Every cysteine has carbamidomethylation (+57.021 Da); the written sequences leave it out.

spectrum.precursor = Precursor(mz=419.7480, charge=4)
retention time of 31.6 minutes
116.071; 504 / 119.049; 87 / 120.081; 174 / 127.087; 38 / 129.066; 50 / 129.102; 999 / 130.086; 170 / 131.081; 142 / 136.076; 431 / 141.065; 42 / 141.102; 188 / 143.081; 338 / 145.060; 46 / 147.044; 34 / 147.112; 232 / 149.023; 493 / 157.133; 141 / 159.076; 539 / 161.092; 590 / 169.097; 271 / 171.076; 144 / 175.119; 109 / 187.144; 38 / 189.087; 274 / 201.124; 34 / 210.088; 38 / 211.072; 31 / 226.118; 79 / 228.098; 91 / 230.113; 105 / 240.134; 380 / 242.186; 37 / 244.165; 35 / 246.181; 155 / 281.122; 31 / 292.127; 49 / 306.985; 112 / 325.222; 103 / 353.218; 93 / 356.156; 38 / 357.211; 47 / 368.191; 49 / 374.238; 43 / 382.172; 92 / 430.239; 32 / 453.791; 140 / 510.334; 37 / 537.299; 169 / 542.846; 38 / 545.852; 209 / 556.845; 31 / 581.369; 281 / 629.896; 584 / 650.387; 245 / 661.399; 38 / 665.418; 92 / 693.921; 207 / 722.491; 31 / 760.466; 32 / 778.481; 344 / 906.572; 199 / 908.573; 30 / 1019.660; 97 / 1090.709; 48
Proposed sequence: TSTGAPAAIKKLYQVK, probability 99%
Elemental formula: C76H130N20O22
Calculated mass: 1674.9669 Da
Intensity explained: 76%
Bonds covered: 14 of 15
Protein: Macrophage-capping protein (CAPG, P40121)
Species: Homo sapiens
Neutral mass: 1674.963 Da
Stretches of unproven order: T1-S2
Peak assignments:
116.071; 504 = ? / 119.049; 87 = ? / 120.081; 174 = ? / 127.087; 38 = ? / 129.066; 50 = GA internal / 129.102; 999 = y1-H2O / 130.086; 170 = y1-NH3 / 131.081; 142 = TG-CO internal / 136.076; 431 = imm. Y / 141.065; 42 = TG-H2O internal / 141.102; 188 = AP-CO internal / 143.081; 338 = AA internal / 145.060; 46 = ? / 147.044; 34 = ? / 147.112; 232 = y1 / 149.023; 493 = ? / 157.133; 141 = ? / 159.076; 539 = TG internal / 161.092; 590 = a2 / 169.097; 271 = AP internal / 171.076; 144 = b2-H2O / 175.119; 109 = ? / 187.144; 38 = ? / 189.087; 274 = b2 / 201.124; 34 = ? / 210.088; 38 = ? / 211.072; 31 = ? / 226.118; 79 = GAP internal / 228.098; 91 = ? / 230.113; 105 = TGA internal / 240.134; 380 = APA internal / 242.186; 37 = IK internal / 244.165; 35 = ? / 246.181; 155 = y2 / 281.122; 31 = ? / 292.127; 49 = YQ internal / 306.985; 112 = ? / 325.222; 103 = ? / 353.218; 93 = PAAI internal / 356.156; 38 = ? / 357.211; 47 = y3-NH3 / 368.191; 49 = ? / 374.238; 43 = y3 / 382.172; 92 = ? / 430.239; 32 = ? / 453.791; 140 = y7++ / 510.334; 37 = y8++ / 537.299; 169 = y4 / 542.846; 38 = ? / 545.852; 209 = y9++ / 556.845; 31 = ? / 581.369; 281 = y10++ / 629.896; 584 = y11++ / 650.387; 245 = y5 / 661.399; 38 = ? / 665.418; 92 = y12++ / 693.921; 207 = y13++ / 722.491; 31 = ? / 760.466; 32 = ? / 778.481; 344 = y6 / 906.572; 199 = y7 / 908.573; 30 = ? / 1019.660; 97 = y8 / 1090.709; 48 = ?

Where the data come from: The sample was sourced from Homo sapiens. Conditions of this sample: clinical group: rheumatoid arthritis; material: CD14+ monocytes; method: LC-MS/MS Q Exactive. For digestion, trypsin was used. MS2 fragmentation method: HCD.